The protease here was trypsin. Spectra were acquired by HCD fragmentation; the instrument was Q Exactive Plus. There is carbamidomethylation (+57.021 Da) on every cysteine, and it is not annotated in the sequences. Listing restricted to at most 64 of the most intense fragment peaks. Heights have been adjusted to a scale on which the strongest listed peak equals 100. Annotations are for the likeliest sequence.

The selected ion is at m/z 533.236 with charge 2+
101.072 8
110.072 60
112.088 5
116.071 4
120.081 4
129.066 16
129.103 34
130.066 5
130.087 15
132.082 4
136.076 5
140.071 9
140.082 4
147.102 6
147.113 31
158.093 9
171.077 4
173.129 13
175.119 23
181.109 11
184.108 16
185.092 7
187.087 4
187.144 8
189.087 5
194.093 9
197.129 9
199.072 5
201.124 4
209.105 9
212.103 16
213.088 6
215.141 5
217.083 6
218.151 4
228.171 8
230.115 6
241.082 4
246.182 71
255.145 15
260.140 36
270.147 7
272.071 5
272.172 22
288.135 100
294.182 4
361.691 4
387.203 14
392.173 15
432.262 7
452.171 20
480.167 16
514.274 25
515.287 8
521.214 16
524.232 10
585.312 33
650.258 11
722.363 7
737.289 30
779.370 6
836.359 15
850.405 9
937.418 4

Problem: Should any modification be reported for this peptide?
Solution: No.

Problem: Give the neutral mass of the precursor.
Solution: 1064.457 Da. Working: subtract the proton mass 1.00728 from the m/z, then multiply by 2.

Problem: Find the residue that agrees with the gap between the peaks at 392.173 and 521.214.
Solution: Observed difference: 129.041. Matching residue: glutamate (E). Residue mass: 129.043.

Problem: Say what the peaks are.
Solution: 175.119 -> y1 +R, 392.173 -> y3 +GC, 521.214 -> y4 +E, 650.258 -> y5 +E, 737.289 -> y6 +S, 836.359 -> y7 +V, 230.115 -> b2 +QT, 158.093 -> y1-NH3, 212.103 -> b2-H2O, 213.088 -> b2-NH3, 101.072 -> a1, 524.232 -> parent-H2O²⁺, 112.088 -> Imm-R-NH3

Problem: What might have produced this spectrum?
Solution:
- QTVSEEGCR	0.99

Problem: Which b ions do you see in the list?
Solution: b2.

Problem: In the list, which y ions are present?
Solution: y1, y3, y4, y5, y6 and y7.

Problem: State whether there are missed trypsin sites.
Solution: No missed cleavages.